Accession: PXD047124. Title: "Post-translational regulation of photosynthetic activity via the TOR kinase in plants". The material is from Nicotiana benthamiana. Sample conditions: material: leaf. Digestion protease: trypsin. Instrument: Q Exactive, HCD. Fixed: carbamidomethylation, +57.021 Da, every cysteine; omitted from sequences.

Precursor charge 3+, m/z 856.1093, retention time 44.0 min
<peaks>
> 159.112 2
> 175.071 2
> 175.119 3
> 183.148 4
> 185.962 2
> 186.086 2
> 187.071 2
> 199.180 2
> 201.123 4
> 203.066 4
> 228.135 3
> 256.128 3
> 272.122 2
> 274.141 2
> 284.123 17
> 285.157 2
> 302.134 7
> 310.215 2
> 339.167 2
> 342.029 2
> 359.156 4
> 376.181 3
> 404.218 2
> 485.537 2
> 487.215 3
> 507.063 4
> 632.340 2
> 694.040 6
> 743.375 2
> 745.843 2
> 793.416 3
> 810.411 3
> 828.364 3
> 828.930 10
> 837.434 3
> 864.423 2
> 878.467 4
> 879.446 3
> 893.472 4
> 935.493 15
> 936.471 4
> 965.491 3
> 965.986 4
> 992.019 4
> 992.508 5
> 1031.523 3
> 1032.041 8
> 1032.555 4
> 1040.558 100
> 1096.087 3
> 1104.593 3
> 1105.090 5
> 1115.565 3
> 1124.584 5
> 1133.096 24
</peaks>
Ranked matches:
  DSVGQPINVACEVQQLLGNNRVR, probability 90%
Modified residues: only the fixed ones | Elemental formula: C106H180N36O36S | Precursor error: -0.8 ppm | Backbone bonds with an ion: 9 of 22 | Order taken from the database: D1-S2, P6-I7, C11-V22
Peak identities: 175.12 -> y1; 793.42 -> y13²⁺; 828.93 -> y14²⁺; 878.47 -> y15²⁺; 935.49 -> y16²⁺; 1040.56 -> y18²⁺; 1104.59 -> y19²⁺; 1133.10 -> y20²⁺; 203.07 -> b2; 302.13 -> b3; 359.16 -> b4; 487.22 -> b5; 1032.04 -> y18-NH3²⁺; 1124.58 -> y20-NH3²⁺; 284.12 -> b3-H2O; 175.07 -> a2; 274.14 -> a3; 186.09 -> internal GQ; 228.14 -> internal IN; 285.16 -> internal VGQ; 1105.09 -> y19²⁺ iso1